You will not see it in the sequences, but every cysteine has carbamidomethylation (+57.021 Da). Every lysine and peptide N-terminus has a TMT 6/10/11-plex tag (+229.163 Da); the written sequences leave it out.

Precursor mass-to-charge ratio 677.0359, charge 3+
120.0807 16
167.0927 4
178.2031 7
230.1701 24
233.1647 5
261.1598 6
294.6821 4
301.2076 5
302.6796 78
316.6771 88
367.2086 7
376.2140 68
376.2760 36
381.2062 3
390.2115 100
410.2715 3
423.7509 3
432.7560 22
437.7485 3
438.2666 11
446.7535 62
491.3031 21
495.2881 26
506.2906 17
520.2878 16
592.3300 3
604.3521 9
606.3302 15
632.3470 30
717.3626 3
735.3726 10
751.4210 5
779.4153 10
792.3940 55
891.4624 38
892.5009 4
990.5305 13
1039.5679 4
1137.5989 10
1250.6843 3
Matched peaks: 376.2760 y1, 491.3031 y2, 606.3302 y3, 735.3726 y4, 792.3940 y5, 891.4624 y6, 990.5305 y7, 1137.5989 y8, 1250.6843 y9, 301.2076 b1, 438.2666 b2, 495.2881 b3, 632.3470 b4, 316.6771 b4^2, 779.4153 b5, 390.2115 b5^2, 892.5009 b6, 446.7535 b6^2, 1039.5679 b7, 520.2878 b7^2, 717.3626 y4-18, 381.2062 b5-18^2, 437.7485 b6-18^2, 410.2715 a2, 604.3521 a4, 751.4210 a5, 233.1647 int FL-28, 261.1598 int FL, 120.0807 immonium F, 230.1701 tag ion
Peptide: AHGHFLFVVGEDDK (almost certain)
Molecular formula: C88[13C]8H143N21[15N]2O25
Calculated mass: 2028.0835 Da
Error: +1.2 ppm
Share of listed intensity explained: 75%
Bond coverage: 13 of 13
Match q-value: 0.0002
From protein: Bile acid-CoA:amino acid N-acyltransferase (Baat, Q91X34)
Location: 316-329
Observed mass: 2028.086 Da

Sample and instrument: The sample was obtained from Mus musculus. Experimental condition: run type: fraction series; material: liver; genotype: Hlcs floxed; time: 24 h fasted; tmt mix: eGFP-injected control and iCre-injected Hlcs liver knockout; fraction: 6. Digest: trypsin. Acquired on Orbitrap Fusion Lumos with HCD.